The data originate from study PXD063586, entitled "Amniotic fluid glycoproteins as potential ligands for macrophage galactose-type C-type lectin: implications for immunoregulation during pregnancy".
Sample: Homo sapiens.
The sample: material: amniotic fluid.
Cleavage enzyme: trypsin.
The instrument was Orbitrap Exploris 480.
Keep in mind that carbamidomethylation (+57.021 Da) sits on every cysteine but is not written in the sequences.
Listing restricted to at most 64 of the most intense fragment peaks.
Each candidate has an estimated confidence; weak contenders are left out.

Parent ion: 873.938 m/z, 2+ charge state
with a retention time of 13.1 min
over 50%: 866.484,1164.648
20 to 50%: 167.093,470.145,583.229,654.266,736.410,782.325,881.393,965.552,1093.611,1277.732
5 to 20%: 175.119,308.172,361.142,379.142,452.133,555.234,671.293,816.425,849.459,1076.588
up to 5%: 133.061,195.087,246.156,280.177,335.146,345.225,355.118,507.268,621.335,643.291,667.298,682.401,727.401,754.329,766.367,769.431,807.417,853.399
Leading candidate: not identified